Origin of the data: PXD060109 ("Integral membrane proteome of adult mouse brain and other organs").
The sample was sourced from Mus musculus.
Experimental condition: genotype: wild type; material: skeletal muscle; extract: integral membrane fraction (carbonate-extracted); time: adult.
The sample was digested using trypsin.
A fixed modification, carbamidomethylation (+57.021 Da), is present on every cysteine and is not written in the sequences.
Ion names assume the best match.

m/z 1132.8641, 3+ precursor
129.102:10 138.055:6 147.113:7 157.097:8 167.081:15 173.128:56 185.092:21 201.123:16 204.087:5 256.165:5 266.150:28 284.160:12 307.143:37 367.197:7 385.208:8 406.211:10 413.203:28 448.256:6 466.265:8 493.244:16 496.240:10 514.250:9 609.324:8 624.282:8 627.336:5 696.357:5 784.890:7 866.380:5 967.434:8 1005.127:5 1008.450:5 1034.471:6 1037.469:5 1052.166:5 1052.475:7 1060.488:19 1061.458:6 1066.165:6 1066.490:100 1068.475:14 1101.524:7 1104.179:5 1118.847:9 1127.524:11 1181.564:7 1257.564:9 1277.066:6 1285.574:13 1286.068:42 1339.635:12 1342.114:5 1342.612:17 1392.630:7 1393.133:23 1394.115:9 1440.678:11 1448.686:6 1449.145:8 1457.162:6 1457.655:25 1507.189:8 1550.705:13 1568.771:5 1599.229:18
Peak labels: 129.102 [y1-H2O]; 147.113 [y1]; 173.128 [a2]; 201.123 [b2]; 266.150 [int. PSV-H2O]; 284.160 [int. PSV]; 307.143 [y2]; 367.197 [b4-H2O]; 385.208 [b4]; 406.211 [y3]; 413.203 [int. PSVE]; 466.265 [b5-H2O]; 493.244 [y4]; 514.250 [int. PSVET]; 624.282 [y5]; 627.336 [int. PSVETL]; 696.357 [b7-H2O]; 784.890 [y14 2+]; 866.380 [y7]; 967.434 [y8]; 1068.475 [y9]; 1181.564 [y10]; 1277.066 [y23-NH3 2+]; 1285.574 [y23 2+]; 1339.635 [y12]; 1342.114 [y24 2+]; 1392.630 [y25 2+]; 1440.678 [y13]; 1457.162 [y26 2+]; 1568.771 [y14]
Top hit: SLPSVETLGCTSVICSDKTGTLTTNQMSVCK, carrying a sodium ion in place of a proton (+21.982 Da) at an undetermined site (prob. 90%)
Protein: Sarcoplasmic/endoplasmic reticulum calcium ATPase 1 (Atp2a1, Q8R429)
Organism: Mus musculus
Neutral mass: 3395.570 Da